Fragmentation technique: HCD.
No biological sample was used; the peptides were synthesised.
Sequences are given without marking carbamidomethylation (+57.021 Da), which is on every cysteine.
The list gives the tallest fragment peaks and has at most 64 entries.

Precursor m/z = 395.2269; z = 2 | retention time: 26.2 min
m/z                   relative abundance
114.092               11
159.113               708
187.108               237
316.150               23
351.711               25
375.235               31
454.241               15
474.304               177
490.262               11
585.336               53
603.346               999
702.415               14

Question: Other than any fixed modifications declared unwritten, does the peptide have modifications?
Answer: The answer is no.

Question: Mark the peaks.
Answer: 375.235 y3 | 474.304 y4 | 603.346 y5 | 702.415 y6 | 351.711 y6²⁺ | 187.108 b2 | 316.150 b3 | 114.092 y1-H2O | 585.336 y5-H2O | 159.113 a2

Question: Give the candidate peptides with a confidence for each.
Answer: SVEVRSL (99%)

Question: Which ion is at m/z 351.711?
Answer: The peak at m/z 351.711 comes from y6²⁺, that is, the last 6 residues (VEVRSL), charge 2+.

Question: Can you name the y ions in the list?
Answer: y3, y4, y5 and y6.